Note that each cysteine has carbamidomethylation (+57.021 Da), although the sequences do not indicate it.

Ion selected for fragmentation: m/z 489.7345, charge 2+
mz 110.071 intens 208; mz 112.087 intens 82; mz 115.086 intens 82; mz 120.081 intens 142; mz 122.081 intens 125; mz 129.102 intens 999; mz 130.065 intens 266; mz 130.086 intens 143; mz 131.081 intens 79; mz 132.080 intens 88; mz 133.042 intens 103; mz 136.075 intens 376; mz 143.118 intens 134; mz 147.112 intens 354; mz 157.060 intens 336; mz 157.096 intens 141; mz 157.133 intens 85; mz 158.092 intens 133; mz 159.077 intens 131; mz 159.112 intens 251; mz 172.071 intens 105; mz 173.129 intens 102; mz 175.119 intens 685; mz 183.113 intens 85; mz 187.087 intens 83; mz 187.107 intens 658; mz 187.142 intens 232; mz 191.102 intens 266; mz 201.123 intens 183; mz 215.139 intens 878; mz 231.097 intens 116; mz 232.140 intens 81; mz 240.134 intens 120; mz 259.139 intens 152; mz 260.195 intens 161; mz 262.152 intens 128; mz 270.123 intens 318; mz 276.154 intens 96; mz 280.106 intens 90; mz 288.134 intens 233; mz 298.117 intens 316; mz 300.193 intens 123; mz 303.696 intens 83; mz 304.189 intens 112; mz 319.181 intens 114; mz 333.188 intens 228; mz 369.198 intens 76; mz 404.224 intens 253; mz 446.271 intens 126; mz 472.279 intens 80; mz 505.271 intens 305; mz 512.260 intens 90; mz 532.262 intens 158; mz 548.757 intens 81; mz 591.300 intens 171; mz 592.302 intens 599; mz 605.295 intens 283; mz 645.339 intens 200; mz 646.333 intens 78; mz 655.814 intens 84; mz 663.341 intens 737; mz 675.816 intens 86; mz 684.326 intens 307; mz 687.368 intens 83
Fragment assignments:
- 175.119: y1 +R
- 262.152: y2 +S
- 333.188: y3 +A
- 404.224: y4 +A
- 505.271: y5 +T
- 592.302: y6 +S
- 663.341: y7 +A
- 158.092: y1-NH3
- 298.117: b2-H2O
- 288.134: a2
- 112.087: imm(R-NH3)
Proposed sequence: EWASTAASR
Confidence: firm, 99%
Monoisotopic mass: 977.4567 Da | Residues whose order the peaks leave open: E1-W2

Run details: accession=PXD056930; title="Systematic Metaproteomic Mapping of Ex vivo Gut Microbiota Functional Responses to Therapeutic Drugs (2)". Conditions of this sample: organism: human gut metagenome; material: feces (ex vivo cultured gut microbiota). Proteins were subjected to digestion with trypsin. The peptide ions were fragmented by HCD; the mass spectrometer was Orbitrap Exploris 480.